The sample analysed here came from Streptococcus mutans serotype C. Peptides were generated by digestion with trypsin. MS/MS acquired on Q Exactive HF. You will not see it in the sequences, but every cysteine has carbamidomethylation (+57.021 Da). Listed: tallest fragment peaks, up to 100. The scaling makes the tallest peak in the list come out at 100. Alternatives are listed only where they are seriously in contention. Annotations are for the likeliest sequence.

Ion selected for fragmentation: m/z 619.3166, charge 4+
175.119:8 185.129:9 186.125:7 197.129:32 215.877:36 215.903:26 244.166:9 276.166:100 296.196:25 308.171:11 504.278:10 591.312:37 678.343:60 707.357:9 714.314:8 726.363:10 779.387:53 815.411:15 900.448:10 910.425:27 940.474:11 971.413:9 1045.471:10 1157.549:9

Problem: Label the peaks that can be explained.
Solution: 175.12 y1 +R, 276.17 y2 +T, 504.28 y4 +LD, 591.31 y5 +S, 678.34 y6 +S, 779.39 y7 +T, 910.43 y8 +M, 308.17 b3 +VAH, 714.31 b6 +NYE, 971.41 b8 +EQ, 726.36 b13^2, 186.13 GK internal, 197.13 PV internal, 296.20 PVV internal

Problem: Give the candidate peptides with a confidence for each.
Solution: VAHNYEEQGKPVVIMTSSLDTR [confident, 99%]

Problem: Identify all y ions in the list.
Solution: y1, y2, y4, y5, y6, y7 and y8.

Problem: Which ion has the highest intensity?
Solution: Ion: y2. m/z: 276.166. Corresponds to the last 2 residues (TR), charge 1+.

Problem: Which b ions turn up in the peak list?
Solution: b3, b6, b8 and b13.